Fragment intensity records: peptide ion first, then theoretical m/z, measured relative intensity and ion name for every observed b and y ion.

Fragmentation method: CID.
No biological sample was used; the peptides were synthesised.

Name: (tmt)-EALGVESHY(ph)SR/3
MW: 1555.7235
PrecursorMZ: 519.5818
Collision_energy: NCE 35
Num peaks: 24
175.119 11 y1+
262.151 12 y2+
321.623 36 y4++
359.213 7 b1+
365.139 79 y5++
429.661 15 y6++
430.250 20 b2+
479.195 23 y7++
505.181 100 y3+
507.706 46 y8++
526.782 2 b8++
543.334 14 b3+
564.248 4 y9++
600.355 93 b4+
642.240 36 y4+
648.297 25 b9++
691.813 18 b10++
699.424 61 b5+
729.272 50 y5+
828.466 45 b6+
858.314 9 y6+
915.498 12 b7+
957.383 2 y7+
1014.404 2 y8+

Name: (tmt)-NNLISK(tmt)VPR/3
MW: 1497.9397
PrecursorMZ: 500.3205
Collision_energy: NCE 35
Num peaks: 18
175.119 8 y1+
272.172 12 y2+
344.213 8 b1+
364.753 4 y4++
371.240 4 y3+
408.269 10 y5++
458.256 29 b2+
464.811 10 y6++
521.353 10 y7++
564.861 86 b6++
571.340 29 b3+
578.374 18 y8++
614.395 100 b7++
662.921 24 b8++
684.424 10 b4+
771.456 4 b5+
815.530 10 y5+
928.614 4 y6+

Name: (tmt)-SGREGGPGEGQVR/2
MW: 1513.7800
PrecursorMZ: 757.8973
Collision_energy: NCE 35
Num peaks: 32
274.187 3 y2+
317.202 7 b1+
323.169 3 y6++
374.224 7 b2+
387.209 3 b6++
402.246 3 y3+
428.717 7 y9++
435.735 3 b7++
459.267 93 y4+
464.246 7 b8++
493.239 3 y10++
528.767 27 b9++
530.325 37 b3+
557.278 17 b10++
571.289 10 y11++
588.310 13 y5+
599.800 20 y12++
621.307 43 b11++
645.331 17 y6+
659.367 53 b4+
670.841 57 b12++
716.389 50 b5+
742.384 83 y7+
773.410 7 b6+
799.406 17 y8+
856.427 63 y9+
870.463 13 b7+
927.485 13 b8+
985.470 30 y10+
1056.527 100 b9+
1241.607 7 b11+
1340.676 37 b12+

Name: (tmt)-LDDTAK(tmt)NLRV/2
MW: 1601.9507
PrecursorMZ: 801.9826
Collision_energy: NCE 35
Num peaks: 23
343.254 6 b1+
387.271 2 y3+
429.790 2 y5++
458.281 29 b2+
465.308 2 y6++
501.314 9 y4+
515.832 23 y7++
551.829 3 b6++
573.308 100 b3+
608.851 5 b7++
630.859 11 y9++
665.393 5 b8++
674.356 5 b4+
743.443 48 b9++
745.393 6 b5+
858.572 3 y5+
929.609 3 y6+
1030.657 52 y7+
1102.651 3 b6+
1145.684 23 y8+
1216.694 3 b7+
1260.711 8 y9+
1329.778 2 b8+

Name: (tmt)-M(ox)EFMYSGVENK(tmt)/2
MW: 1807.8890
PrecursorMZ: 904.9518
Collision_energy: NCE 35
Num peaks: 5
490.319 50 y2+
775.451 50 y5+
784.357 50 b4+
862.483 100 y6+
1025.547 50 y7+

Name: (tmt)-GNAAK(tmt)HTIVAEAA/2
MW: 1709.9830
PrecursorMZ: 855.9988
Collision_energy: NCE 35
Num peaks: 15
401.235 2 b2+
472.272 2 b3+
519.316 7 b6++
543.309 2 b4+
569.840 20 b7++
584.848 5 y9++
626.382 41 b8++
675.917 70 b9++
711.435 47 b10++
712.907 7 y12++
775.956 100 b11++
811.431 79 y8+
900.567 7 b5+
1037.626 2 b6+
1168.689 1 y9+

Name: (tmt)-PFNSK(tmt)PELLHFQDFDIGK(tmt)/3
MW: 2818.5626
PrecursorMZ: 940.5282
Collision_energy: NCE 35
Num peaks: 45
376.276 15 y1+
433.297 19 y2+
474.291 4 b2+
516.816 11 b5++
526.285 1 y7++
546.381 51 y3+
565.342 1 b6++
588.334 6 b3+
599.819 1 y8++
629.863 31 b7++
661.408 16 y4+
668.348 14 y9++
675.366 5 b4+
686.405 49 b8++
724.890 3 y10++
742.948 47 b9++
781.432 6 y11++
808.477 51 y5+
811.477 92 b10++
845.954 2 y12++
885.011 20 b11++
894.480 11 y13++
923.504 26 y6+
949.040 13 b12++
1006.554 91 b13++
1032.624 19 b5+
1051.562 22 y7+
1073.109 3 y14++
1080.088 10 b14++
1116.625 9 y15++
1129.677 6 b6+
1137.602 100 b15++
1173.646 12 y16++
1194.144 21 b16++
1198.631 49 y8+
1222.654 27 b17++
1247.181 3 y17++
1258.720 8 b7+
1335.689 23 y9+
1371.804 10 b8+
1448.774 7 y10+
1484.888 20 b9+
1561.858 4 y11+
1621.947 1 b10+
1787.953 4 y13+

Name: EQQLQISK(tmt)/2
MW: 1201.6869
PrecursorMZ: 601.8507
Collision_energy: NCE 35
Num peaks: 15
258.108 2 b2+
376.276 43 y1+
386.167 4 b3+
409.271 1 y5++
463.308 100 y2+
473.300 19 y6++
499.251 7 b4+
537.329 8 y7++
576.392 61 y3+
627.310 7 b5+
704.450 31 y4+
740.394 23 b6+
817.534 10 y5+
827.426 10 b7+
945.593 4 y6+

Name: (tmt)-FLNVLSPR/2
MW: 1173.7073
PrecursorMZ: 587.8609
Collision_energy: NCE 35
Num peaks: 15
175.119 7 y1+
272.172 18 y2+
343.203 3 y6++
359.204 16 y3+
377.239 49 b1+
472.288 18 y4+
490.323 27 b2+
571.356 20 y5+
604.366 36 b3+
685.399 39 y6+
703.434 66 b4+
798.483 71 y7+
816.518 86 b5+
903.550 100 b6+
1000.603 14 b7+

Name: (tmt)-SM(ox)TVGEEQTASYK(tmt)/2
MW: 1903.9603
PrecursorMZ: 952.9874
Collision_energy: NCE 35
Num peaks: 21
376.276 45 y1+
463.761 16 y6++
528.282 32 y7++
539.339 42 y2+
565.285 13 b3+
626.371 77 y3+
664.354 52 b4+
697.408 32 y4+
721.375 13 b5+
798.456 39 y5+
850.418 26 b6+
926.514 81 y6+
979.460 10 b7+
1055.557 100 y7+
1107.519 19 b8+
1184.600 45 y8+
1208.567 26 b9+
1241.621 58 y9+
1366.636 10 b11+
1441.737 16 y11+
1529.699 13 b12+

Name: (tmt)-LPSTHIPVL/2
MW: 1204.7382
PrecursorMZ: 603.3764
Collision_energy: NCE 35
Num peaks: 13
231.170 1 y2+
328.223 38 y3+
343.254 2 b1+
383.226 18 b5++
440.307 21 b2+
441.307 3 y4+
488.295 7 b7++
537.829 34 b8++
628.387 2 b4+
765.446 9 b5+
766.446 3 y7+
863.499 1 y8+
878.530 100 b6+

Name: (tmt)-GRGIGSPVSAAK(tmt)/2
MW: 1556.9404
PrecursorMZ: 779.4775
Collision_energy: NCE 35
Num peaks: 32
287.192 7 b1+
376.276 96 y1+
401.255 54 y6++
427.756 3 b7++
443.293 38 b2+
447.313 59 y2+
473.282 6 y8++
477.290 7 b8++
500.314 9 b3+
518.350 37 y3+
520.806 13 b9++
529.824 4 y9++
556.325 17 b10++
558.335 2 y10++
591.843 21 b11++
605.382 81 y4+
613.398 15 b4+
636.385 9 y11++
670.420 16 b5+
704.450 12 y5+
757.452 57 b6+
801.503 92 y6+
854.505 6 b7+
888.535 29 y7+
945.557 62 y8+
953.573 33 b8+
1040.605 20 b9+
1058.641 20 y9+
1111.642 40 b10+
1115.662 100 y10+
1182.679 86 b11+
1271.763 3 y11+